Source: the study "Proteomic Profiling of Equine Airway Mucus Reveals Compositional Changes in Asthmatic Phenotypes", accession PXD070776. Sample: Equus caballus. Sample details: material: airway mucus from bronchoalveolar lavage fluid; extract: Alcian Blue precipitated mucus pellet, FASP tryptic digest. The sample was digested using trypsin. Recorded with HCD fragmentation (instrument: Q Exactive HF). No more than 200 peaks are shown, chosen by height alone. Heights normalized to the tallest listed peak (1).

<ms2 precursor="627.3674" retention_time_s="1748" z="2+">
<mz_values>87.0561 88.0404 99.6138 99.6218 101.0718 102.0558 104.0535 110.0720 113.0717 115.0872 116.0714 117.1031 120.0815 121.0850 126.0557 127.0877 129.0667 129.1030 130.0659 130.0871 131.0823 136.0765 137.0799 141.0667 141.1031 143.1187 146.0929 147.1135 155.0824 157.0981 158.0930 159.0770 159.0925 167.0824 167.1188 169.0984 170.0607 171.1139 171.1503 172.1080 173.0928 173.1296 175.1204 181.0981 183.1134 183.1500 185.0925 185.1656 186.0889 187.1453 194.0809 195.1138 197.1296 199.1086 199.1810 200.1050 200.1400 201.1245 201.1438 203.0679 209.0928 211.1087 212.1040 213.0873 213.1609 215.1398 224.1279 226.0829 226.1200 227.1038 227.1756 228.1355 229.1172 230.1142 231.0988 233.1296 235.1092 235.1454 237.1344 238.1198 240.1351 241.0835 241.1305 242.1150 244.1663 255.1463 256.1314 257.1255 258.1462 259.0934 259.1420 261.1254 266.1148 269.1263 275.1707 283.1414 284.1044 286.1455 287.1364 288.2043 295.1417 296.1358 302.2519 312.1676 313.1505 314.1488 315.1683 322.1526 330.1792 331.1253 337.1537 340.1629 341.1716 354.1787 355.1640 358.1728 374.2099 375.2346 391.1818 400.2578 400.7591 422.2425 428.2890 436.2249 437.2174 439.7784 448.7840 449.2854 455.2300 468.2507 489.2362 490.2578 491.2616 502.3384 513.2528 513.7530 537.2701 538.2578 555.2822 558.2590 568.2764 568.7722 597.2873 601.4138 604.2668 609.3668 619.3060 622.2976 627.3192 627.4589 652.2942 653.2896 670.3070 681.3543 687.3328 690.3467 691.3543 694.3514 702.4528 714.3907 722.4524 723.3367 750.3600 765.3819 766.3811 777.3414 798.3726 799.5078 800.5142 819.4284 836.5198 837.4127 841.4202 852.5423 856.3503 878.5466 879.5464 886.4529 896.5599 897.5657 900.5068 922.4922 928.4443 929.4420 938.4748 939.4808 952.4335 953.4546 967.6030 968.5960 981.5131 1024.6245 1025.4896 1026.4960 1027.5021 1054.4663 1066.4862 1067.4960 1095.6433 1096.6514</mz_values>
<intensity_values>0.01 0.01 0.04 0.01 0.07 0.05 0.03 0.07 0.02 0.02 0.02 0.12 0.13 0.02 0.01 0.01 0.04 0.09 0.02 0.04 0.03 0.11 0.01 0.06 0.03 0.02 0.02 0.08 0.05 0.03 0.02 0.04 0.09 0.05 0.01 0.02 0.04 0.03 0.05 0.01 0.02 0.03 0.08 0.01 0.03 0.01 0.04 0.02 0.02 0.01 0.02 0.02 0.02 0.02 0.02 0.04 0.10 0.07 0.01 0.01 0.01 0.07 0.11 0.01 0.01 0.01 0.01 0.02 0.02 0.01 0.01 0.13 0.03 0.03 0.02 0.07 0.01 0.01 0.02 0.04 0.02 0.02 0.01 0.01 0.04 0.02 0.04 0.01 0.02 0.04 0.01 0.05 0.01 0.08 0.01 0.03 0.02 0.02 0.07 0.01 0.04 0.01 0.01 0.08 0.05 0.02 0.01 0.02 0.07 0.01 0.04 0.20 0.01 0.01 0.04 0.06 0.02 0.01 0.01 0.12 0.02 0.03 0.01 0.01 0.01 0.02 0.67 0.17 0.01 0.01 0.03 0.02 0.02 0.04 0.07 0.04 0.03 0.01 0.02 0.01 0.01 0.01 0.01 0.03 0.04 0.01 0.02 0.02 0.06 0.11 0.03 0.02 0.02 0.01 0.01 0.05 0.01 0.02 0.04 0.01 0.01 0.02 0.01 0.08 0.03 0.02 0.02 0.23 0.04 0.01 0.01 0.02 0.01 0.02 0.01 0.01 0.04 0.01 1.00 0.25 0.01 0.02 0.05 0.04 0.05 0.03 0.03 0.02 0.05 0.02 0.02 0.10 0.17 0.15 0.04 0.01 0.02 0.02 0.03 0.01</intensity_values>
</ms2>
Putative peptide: GTAGAPPTVTLLR 99%
Modifications: none
Precursor mass error: +5.0 ppm
Matched intensity: 49%
Bond coverage: 10 of 12
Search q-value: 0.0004
From protein: Prolow-density lipoprotein receptor-related protein 1 (LRP1, F6PMY4)
Location: 771-783
Measured neutral mass: 1252.720 Da
Residues whose order the peaks leave open: G1-T2, T10-L11
Annotated peaks: y8 at 896.5599, y8++ at 448.7840, y8 iso1 at 897.5657, y7 at 799.5078, b5-H2O at 340.1629, y8++ iso1 at 449.2854, y7++ at 400.2578, b3-H2O at 212.1040, y10 at 1024.6245, y1 at 175.1204, b4-H2O at 269.1263, b4 at 287.1364, a5 at 330.1792, int(AG-CO) at 101.0718, int(TV) at 201.1245, b2-H2O at 141.0667, b5 at 358.1728, int(TA-H2O) at 155.0824, y9 at 967.6030, y6 at 702.4528, int(AG) at 129.0667, b2 at 159.0770, y8-NH3 at 879.5464, int(AGA) at 200.1050, y7 iso1 at 800.5142, y4 at 502.3384, int(TV-H2O) at 183.1134, int(TV-CO) at 173.1296, y11 at 1095.6433, a2 at 131.0823, b3 at 230.1142, int(PT-CO) at 171.1139, y5 at 601.4138, int(AP-CO) at 141.1031, int(AP) at 169.0984, y8-H2O++ at 439.7784, int(LL-CO) at 199.1810, int(TA) at 173.0928, int(TL-H2O) at 197.1296, y7++ iso1 at 400.7591, int(PT) at 199.1086, y1-NH3 at 158.0930, int(PP) at 195.1138, int(GAP) at 226.1200, int(TL) at 215.1398, a4 at 259.1420, y8-H2O at 878.5466, b6-H2O at 437.2174, int(TL-CO) at 187.1453, y11 iso1 at 1096.6514, y2 at 288.2043, int(PT-H2O) at 181.0981, int(LL) at 227.1756, int(PPTVTL) at 609.3668, b6 at 455.2300, int(PP-CO) at 167.1188